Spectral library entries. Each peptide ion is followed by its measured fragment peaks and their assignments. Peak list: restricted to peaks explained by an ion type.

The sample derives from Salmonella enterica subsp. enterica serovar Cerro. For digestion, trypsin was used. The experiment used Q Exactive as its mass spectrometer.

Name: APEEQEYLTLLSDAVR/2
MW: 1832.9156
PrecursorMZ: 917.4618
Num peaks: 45
136.076 12 Imm-Y
141.102 32 a2
169.097 32 b2
173.129 36 int. LS-CO
175.119 33 y1
199.108 17 int. PE-CO
201.123 29 int. LS
215.139 10 int. LT
227.102 41 int. PE
240.098 13 int. EQ-H2O
241.082 12 int. EE-H2O
258.108 13 int. EQ
259.093 8 int. EE
270.144 7 a3
280.129 10 b3-H2O
298.140 31 b3
316.149 14 int. LSD
345.225 48 y3
356.145 47 int. PEE
373.172 8 int. SDAV
421.172 4 int. QEY
427.182 25 b4
460.253 13 y4
484.203 31 int. PEEQ
538.214 7 b5-NH3
547.283 51 y5
555.240 21 b5
613.242 15 int. PEEQE
660.367 47 y6
666.274 8 b6-H2O
684.284 20 b6
773.450 45 y7
776.310 9 int. PEEQEY
874.497 100 y8
881.953 12 y15²⁺
908.467 8 prec-H2O²⁺
987.583 82 y9
1043.458 7 b9-H2O
1150.649 96 y10
1261.669 9 y11-H2O
1279.689 65 y11
1407.746 39 y12
1518.770 8 y13-H2O
1536.781 35 y13
1665.829 28 y14
Probability: 99%